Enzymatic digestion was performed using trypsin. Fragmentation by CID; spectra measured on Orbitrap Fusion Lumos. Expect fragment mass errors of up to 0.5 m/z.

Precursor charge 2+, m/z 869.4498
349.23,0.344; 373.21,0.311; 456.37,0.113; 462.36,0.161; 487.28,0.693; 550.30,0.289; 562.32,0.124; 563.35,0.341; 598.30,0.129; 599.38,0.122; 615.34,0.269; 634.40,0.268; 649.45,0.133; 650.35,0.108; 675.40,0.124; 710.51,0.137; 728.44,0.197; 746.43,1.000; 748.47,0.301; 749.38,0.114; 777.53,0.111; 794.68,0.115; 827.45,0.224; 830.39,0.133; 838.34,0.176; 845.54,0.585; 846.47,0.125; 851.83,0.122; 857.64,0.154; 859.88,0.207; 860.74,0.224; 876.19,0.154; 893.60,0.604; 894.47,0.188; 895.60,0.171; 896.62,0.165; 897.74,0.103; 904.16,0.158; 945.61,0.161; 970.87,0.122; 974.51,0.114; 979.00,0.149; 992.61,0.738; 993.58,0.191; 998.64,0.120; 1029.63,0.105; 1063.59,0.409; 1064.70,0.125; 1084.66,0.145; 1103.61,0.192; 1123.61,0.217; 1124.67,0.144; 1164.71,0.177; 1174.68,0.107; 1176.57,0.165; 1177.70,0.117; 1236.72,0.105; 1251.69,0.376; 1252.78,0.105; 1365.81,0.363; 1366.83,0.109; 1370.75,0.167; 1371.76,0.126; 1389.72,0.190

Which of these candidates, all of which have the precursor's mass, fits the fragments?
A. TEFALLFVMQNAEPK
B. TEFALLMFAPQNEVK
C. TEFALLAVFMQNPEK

(C)

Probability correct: 99%
Peak labels:
| m/z | ion |
|---|---|
| 373.21 | y3 |
| 487.28 | y4 |
| 615.34 | y5 |
| 893.60 | y7 |
| 1063.59 | y9 |
| 1176.57 | y10 |
| 562.32 | b5 |
| 675.40 | b6 |
| 845.54 | b8 |
| 1123.61 | b10 |
| 1251.69 | b11 |
| 1365.81 | b12 |
| 598.30 | y5-NH3 |
| 827.45 | b8-H2O |
| 728.44 | b7-H2O or y6-H2O |
| 746.43 | y6 or b7 |
| 974.51 | y8-H2O or b9-H2O |
| 992.61 | y8 or b9 |
| 860.74 | parent-H2O²⁺ |
| 846.47 | b8 13C |
| 894.47 | y7 13C |
| 1064.70 | y9 13C |
| 1124.67 | b10 13C |
| 1177.70 | y10 13C |
| 1252.78 | b11 13C |
| 1366.83 | b12 13C |